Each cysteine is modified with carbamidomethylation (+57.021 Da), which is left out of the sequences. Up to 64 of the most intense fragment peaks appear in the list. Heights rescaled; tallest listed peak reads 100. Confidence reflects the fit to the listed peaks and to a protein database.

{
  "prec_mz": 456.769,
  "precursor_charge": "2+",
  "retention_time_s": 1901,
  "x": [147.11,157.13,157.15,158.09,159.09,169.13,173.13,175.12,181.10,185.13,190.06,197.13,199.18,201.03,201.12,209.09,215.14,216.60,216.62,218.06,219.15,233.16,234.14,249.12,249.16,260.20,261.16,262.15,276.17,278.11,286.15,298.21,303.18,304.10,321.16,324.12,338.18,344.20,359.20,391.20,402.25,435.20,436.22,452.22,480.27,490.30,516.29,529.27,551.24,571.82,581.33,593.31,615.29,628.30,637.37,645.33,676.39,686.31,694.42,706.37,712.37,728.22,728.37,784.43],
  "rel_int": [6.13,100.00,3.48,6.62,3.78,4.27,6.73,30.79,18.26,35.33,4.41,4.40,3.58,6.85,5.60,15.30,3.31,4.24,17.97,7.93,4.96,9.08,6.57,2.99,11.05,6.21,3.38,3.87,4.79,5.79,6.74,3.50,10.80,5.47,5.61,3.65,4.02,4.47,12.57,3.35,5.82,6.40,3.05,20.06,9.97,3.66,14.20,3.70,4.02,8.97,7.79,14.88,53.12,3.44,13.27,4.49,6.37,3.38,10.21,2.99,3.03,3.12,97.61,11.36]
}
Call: KFFLTTR, probability 0.90
PTMs: none
Molecular formula: C44H69N11O10
Backbone bonds with an ion: 5 of 6
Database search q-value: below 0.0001
Order taken from the database: L4-T5
Fragment ions: 158.09: y1-NH3 | 175.12: y1 | 276.17: b2 | 359.20: y3-H2O | 490.30: y4 | 637.37: b5 | 784.43: y6

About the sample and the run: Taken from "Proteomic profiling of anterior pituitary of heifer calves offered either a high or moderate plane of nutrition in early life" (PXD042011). Species sampled: Bos taurus. The study asks how an enhanced plane of nutrition in early life affects the anterior pituitary proteome of heifer calves. Calves were fed a high or moderate plane of nutrition from 3 to 21 weeks of age. Anterior pituitary tissue was then harvested for label-free proteomics. Sample conditions: material: anterior pituitary; time: 21 weeks of age. Proteolysis: trypsin. Peptides were fragmented with HCD and the spectra were recorded on Q Exactive HF.